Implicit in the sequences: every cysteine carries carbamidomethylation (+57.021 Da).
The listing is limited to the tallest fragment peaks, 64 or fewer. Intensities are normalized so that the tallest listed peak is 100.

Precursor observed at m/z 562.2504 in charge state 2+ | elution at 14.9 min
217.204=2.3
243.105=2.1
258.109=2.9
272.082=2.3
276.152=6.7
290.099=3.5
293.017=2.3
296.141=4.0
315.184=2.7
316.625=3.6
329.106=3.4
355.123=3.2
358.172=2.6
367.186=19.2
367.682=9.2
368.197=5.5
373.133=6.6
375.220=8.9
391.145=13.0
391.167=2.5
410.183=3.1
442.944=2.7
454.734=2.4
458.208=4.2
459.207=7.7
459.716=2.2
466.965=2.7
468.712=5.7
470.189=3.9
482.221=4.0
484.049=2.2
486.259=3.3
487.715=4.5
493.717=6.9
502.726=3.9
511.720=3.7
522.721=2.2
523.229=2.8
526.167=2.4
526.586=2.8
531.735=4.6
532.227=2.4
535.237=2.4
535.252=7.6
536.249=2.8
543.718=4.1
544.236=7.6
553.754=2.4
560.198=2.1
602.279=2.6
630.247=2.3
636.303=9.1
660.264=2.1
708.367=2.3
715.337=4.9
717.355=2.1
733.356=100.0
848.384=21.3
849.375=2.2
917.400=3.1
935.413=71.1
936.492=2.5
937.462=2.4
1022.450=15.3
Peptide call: TSSDPTCVEK 99%
PTMs: only the fixed ones; Formula: C44H74N12O20S; Calculated mass: 1122.4863 Da; Mass error: -0.1 ppm; Share of listed intensity explained: 70%; Backbone bonds with an ion: 8 of 9; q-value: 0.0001; From protein: Exportin-1 (XPO1, O14980); Species: Homo sapiens
Fragment ions: 276.152 y2; 375.220 y3; 535.252 y4; 636.303 y5; 733.356 y6; 367.186 y6++; 848.384 y7; 935.413 y8; 1022.450 y9; 511.720 y9++; 391.145 b4; 715.337 y6-H2O; 358.172 y6-H2O++; 917.400 y8-H2O; 459.207 y8-H2O++; 502.726 y9-H2O++; 258.109 b3-H2O; 373.133 b4-H2O; 470.189 b5-H2O; 290.099 int. SSD; 458.208 int. PTCV

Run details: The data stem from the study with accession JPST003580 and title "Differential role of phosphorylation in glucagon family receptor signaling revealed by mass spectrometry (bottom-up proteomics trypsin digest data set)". Sample from Homo sapiens. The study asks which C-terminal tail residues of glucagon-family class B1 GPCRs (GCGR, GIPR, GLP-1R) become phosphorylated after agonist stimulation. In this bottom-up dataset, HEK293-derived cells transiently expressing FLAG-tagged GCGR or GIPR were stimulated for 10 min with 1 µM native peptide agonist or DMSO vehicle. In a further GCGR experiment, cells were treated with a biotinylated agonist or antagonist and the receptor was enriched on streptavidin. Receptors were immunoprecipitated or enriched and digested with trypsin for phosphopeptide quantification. The sample: strain: FreeStyle 293-F; material: cells; treatment: vehicle (DMSO); time: 10 min. The proteins underwent trypsin digestion.